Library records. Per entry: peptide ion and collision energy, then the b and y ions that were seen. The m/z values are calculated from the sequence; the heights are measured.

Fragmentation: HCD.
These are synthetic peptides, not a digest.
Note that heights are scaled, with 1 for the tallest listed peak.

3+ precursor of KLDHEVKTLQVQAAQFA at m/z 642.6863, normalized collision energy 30
237.123|1.00 [y2]
242.186|0.02 [b2]
357.213|0.10 [b3]
361.695|0.02 [b6²⁺]
365.182|0.04 [y3]
425.743|0.01 [b7²⁺]
494.272|0.06 [b4]
532.809|0.02 [b9²⁺]
596.838|0.09 [b10²⁺]
623.315|0.07 [b5]
646.372|0.18 [b11²⁺]
710.401|0.29 [b12²⁺]
722.383|0.20 [b6]
745.920|0.56 [b13²⁺]
781.438|0.66 [b14²⁺]
845.468|0.92 [b15²⁺]
919.002|0.04 [b16²⁺]
951.526|0.03 [b8]
1064.610|0.03 [b9]
1192.668|0.04 [b10]
1291.737|0.03 [b11]

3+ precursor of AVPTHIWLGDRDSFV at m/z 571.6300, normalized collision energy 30
118.086|0.18 [y1]
171.113|0.40 [b2]
265.155|0.04 [y2]
268.166|0.02 [b3]
506.272|0.02 [b5]
547.767|0.02 [y9²⁺]
619.356|0.02 [b6]
623.315|0.07 [y5]
672.838|0.31 [y11²⁺]
723.362|0.10 [y12²⁺]
724.868|0.02 [b13²⁺]
738.342|0.03 [y6]
771.889|1.00 [y13²⁺]
795.363|0.51 [y7]
908.447|0.25 [y8]
1094.526|0.43 [y9]
1207.611|0.16 [y10]
1344.670|0.02 [y11]

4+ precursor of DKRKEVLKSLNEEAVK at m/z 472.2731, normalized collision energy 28
147.113|1.00 [y1]
200.619|0.02 [b3²⁺]
244.129|0.02 [b2]
246.181|0.19 [y2]
264.666|0.18 [b4²⁺]
288.155|0.03 [y5²⁺]
317.218|0.38 [y3]
329.188|0.20 [b5²⁺]
345.177|0.04 [y6²⁺]
362.221|0.08 [b9³⁺]
378.722|0.20 [b6²⁺]
399.915|0.21 [b10³⁺]
401.719|0.05 [y7²⁺]
435.264|0.18 [b7²⁺]
437.930|0.10 [b11³⁺]
445.235|0.03 [y8²⁺]
446.261|0.59 [y4]
480.944|0.27 [b12³⁺]
496.287|0.04 [y13³⁺]
499.311|0.27 [b8²⁺]
509.282|0.23 [y9²⁺]
523.958|0.61 [b13³⁺]
528.325|0.07 [b4]
542.827|0.19 [b9²⁺]
547.637|0.60 [b14³⁺]
548.321|0.50 [y14³⁺]
565.824|0.17 [y10²⁺]
575.304|0.61 [y5]
580.660|0.09 [b15³⁺]
591.019|0.05 [y15³⁺]
599.369|0.40 [b10²⁺]
615.359|0.19 [y11²⁺]
656.391|0.15 [b11²⁺]
679.880|0.09 [y12²⁺]
689.346|0.40 [y6]
720.912|0.19 [b12²⁺]
756.436|0.06 [b6]
785.433|0.26 [b13²⁺]
802.430|0.05 [y7]
820.952|0.89 [b14²⁺]
869.520|0.05 [b7]
889.463|0.08 [y8]

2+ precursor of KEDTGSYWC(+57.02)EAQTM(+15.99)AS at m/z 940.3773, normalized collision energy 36
177.087|0.14 [y2]
258.145|0.16 [b2]
324.122|0.96 [y3]
373.172|0.52 [b3]
425.170|0.96 [y4]
474.219|0.12 [b4]
484.211|0.14 [b8²⁺]
531.241|0.29 [b5]
553.229|0.14 [y5]
564.227|0.18 [b9²⁺]
618.273|0.38 [b6]
628.748|0.19 [b10²⁺]
664.267|0.19 [b11²⁺]
728.296|0.17 [b12²⁺]
778.820|0.26 [b13²⁺]
781.336|1.00 [b7]
967.416|1.00 [b8]
1127.446|0.38 [b9]
1256.489|0.50 [b10]
1327.526|0.46 [b11]
1455.584|0.20 [b12]

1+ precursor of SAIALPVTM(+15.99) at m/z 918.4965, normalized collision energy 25
166.053|0.01 [y1]
267.101|0.08 [y2]
272.160|0.03 [b3]
343.198|0.16 [b4]
366.169|0.01 [y3]
456.282|0.12 [b5]
463.222|1.00 [y4]
553.334|0.03 [b6]
576.306|0.10 [y5]
647.343|0.03 [y6]
652.403|0.04 [b7]
753.451|0.03 [b8]
760.427|0.01 [y7]

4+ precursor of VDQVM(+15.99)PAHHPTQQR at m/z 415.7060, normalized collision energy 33
175.119|0.11 [y1]
215.103|0.10 [b2]
315.172|0.20 [y5²⁺]
343.161|0.33 [b3]
357.853|0.06 [y9³⁺]
383.701|0.19 [y6²⁺]
406.865|0.05 [y10³⁺]
431.236|0.07 [y3]
442.230|0.09 [b4]
452.231|0.25 [y7²⁺]
487.749|0.11 [y8²⁺]
532.284|0.10 [y4]
536.276|0.89 [y9²⁺]
609.793|0.24 [y10²⁺]
629.337|1.00 [y5]
659.328|0.19 [y11²⁺]
766.395|0.33 [y6]
903.454|0.09 [y7]
1071.544|0.10 [y9]

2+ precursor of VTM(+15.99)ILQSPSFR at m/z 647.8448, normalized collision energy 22
175.119|0.04 [y1]
201.123|0.10 [b2]
322.187|0.01 [y2]
348.159|0.39 [b3]
409.219|0.03 [y3]
417.727|0.01 [y7²⁺]
461.243|0.49 [b4]
474.269|0.01 [y8²⁺]
506.272|0.51 [y4]
547.787|0.73 [y9²⁺]
574.327|0.47 [b5]
593.304|0.89 [y5]
598.311|0.41 [y10²⁺]
702.385|0.27 [b6]
721.363|1.00 [y6]
789.417|0.15 [b7]
834.447|0.67 [y7]
886.470|0.01 [b8]
947.531|0.38 [y8]
973.502|0.01 [b9]
1094.566|0.13 [y9]
1120.571|0.01 [b10]
1195.614|0.01 [y10]